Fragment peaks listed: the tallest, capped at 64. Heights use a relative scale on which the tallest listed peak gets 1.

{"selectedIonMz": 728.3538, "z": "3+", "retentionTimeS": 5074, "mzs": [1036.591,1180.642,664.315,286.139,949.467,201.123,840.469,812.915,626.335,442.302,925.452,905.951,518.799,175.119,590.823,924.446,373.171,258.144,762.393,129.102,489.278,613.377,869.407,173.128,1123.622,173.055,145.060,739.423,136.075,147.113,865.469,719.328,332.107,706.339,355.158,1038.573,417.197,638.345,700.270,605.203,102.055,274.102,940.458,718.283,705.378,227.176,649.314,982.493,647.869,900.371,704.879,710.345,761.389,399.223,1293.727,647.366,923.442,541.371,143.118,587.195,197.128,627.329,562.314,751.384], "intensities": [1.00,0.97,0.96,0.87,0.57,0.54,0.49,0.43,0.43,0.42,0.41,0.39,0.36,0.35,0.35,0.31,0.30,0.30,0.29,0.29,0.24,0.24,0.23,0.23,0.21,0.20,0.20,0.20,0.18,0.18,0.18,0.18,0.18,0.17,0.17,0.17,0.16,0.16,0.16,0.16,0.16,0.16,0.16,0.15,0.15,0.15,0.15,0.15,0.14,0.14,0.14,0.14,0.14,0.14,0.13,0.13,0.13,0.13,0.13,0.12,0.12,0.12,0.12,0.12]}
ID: DGLSGETDDIGSPVTLHNSIR
Confidence in the match: weak
Next best: DGLSGETDDIGSPVTLHNSLR (weak)
I/L variants: identical fragment masses.
Assignments for the leading candidate: y1 at 175.12; y4 at 489.28; y5 at 626.34; y6 at 739.42; y7 at 840.47; y9 at 1036.59; y9^2 at 518.80; y10 at 1123.62; y10^2 at 562.31; y11 at 1180.64; y11^2 at 590.82; y12 at 1293.73; y12^2 at 647.37; y13^2 at 704.88; y14^2 at 762.39; y15^2 at 812.92; y17^2 at 905.95; y18^2 at 949.47; b2 at 173.06; b3 at 286.14; b4 at 373.17; y18-H2O^2 at 940.46; b4-H2O at 355.16; a2 at 145.06; a3 at 258.14; int. LS-CO at 173.13; int. PV at 197.13; int. LS at 201.12; int. SGE at 274.10; int. TDD at 332.11; immonium E at 102.06; y12^2 iso1 at 647.87; y13^2 iso1 at 705.38

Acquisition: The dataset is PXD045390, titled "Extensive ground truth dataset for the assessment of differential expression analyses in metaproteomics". Digestion: trypsin. MS/MS on Orbitrap Exploris 480, fragmentation by HCD.